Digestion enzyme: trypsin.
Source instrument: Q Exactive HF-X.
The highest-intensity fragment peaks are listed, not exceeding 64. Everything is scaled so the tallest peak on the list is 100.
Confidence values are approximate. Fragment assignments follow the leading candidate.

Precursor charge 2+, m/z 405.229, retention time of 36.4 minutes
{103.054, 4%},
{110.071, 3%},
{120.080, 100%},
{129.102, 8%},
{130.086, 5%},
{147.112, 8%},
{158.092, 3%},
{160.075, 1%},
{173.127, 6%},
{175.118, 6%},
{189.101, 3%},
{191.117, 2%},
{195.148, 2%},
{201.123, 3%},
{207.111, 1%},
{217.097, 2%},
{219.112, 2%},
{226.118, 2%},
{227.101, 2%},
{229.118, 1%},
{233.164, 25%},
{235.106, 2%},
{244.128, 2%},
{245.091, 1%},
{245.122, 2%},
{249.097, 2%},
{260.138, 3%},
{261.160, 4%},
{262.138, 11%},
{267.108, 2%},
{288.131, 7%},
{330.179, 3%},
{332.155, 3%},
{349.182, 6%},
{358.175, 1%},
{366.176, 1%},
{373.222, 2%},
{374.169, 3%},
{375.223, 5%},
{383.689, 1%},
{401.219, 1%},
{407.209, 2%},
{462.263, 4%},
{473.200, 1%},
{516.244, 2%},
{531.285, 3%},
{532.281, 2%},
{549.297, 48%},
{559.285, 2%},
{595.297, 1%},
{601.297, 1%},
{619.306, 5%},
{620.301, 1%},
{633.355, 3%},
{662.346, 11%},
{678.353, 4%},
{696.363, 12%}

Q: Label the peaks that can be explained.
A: y1 (175.118) | y3 (349.182) | y4 (462.263) | y5 (549.297) | y6 (696.363) | b2 (261.160) | y1-17 (158.092) | y2-17 (245.122) | y3-17 (332.155) | y5-18 (531.285) | y6-18 (678.353) | b3-18 (330.179) | a2 (233.164) | internal-SL-28 (173.127) | internal-SL (201.123) | internal-FS-28 (207.111) | internal-FS-18 (217.097) | internal-FS (235.106) | Imm-F (120.080)

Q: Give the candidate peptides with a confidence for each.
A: LFSLSSR
Certainty: very high

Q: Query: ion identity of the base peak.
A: m/z 120.080 is labelled Imm-F, which refers to the immonium ion of phenylalanine.

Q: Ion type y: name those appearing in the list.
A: y1, y3, y4, y5 and y6.